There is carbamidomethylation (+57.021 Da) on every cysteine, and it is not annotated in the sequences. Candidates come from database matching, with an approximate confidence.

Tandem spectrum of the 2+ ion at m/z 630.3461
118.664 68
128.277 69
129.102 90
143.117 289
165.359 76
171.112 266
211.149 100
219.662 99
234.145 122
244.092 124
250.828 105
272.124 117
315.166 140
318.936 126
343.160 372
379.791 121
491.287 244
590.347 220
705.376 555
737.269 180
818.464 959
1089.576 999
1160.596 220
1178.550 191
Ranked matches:
1) VAGDVIDVTGVSK	very strong, 99%
Modified residues: none; Chemical formula: C54H94N14O20; Theoretical neutral mass: 1258.6769 Da; Mass error: +0.6 ppm; Bonds covered: 8 of 12; Protein: Large ribosomal subunit protein uL3 (rplC, P60448); Species: Staphylococcus aureus; Neutral mass: 1258.678 Da; Order not shown by the fragments: G3-D4, T9-V11, S12-K13
Fragment annotation:
118.664 68 unknown
128.277 69 unknown
129.102 90 y1-H2O
143.117 289 a2
165.359 76 unknown
171.112 266 b2
211.149 100 unknown
219.662 99 unknown
234.145 122 y2
244.092 124 internal-AGD
250.828 105 unknown
272.124 117 internal-GDV
315.166 140 a4
318.936 126 unknown
343.160 372 b4
379.791 121 unknown
491.287 244 y5
590.347 220 y6
705.376 555 y7
737.269 180 unknown
818.464 959 y8
1089.576 999 y11
1160.596 220 y12
1178.550 191 unknown

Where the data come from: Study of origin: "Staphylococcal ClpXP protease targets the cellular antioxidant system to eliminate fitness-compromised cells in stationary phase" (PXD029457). Taxon: Staphylococcus aureus. Peptides were produced with trypsin as the protease. Acquisition instrument: Orbitrap Fusion Lumos.